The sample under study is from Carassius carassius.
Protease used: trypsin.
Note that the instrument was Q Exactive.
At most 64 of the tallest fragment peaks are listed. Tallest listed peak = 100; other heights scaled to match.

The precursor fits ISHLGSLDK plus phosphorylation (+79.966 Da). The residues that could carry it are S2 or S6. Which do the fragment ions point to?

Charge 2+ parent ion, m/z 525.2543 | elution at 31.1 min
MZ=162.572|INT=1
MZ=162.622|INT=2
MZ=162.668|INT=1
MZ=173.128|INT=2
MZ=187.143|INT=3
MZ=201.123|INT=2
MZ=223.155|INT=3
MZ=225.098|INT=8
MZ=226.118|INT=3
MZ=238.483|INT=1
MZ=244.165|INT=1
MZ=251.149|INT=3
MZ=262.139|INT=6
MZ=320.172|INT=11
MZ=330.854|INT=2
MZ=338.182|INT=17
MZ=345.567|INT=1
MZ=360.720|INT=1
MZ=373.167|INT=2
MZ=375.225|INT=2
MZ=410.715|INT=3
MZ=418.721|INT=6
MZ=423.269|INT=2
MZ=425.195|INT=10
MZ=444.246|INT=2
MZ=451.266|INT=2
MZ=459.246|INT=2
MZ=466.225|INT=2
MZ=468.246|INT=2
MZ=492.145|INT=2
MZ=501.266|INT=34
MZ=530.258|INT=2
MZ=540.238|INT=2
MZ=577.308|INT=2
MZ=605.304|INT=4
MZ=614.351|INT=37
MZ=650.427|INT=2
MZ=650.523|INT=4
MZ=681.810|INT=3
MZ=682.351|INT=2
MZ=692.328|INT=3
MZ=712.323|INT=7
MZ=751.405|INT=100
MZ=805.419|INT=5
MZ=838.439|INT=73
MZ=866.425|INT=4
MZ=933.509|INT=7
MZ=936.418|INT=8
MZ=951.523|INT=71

The site is S6: ISHLGS[+79.9663]LDK. b_3 at 338.182, y_7^2 at 425.195 and y_6 at 712.323: consistent with S6, not with S2.

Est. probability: 0.99
Identified fragments: a_2 = 173.128 | b_2 = 201.123 | int HL-CO = 223.155 | int SH = 225.098 | int HL = 251.149 | y_2 = 262.139 | b_3-H2O = 320.172 | b_3 = 338.182 | y_3 = 375.225 | a_4 = 423.269 | y_7^2 = 425.195 | y_4-H3PO4 = 444.246 | b_4 = 451.266 | y_5-H3PO4 = 501.266 | b_6-H3PO4 = 577.308 | y_6-H3PO4 = 614.351 | y_6 = 712.323 | y_7-H3PO4 = 751.405 | b_8-H3PO4 = 805.419 | y_8-H3PO4 = 838.439 | y_8 = 936.418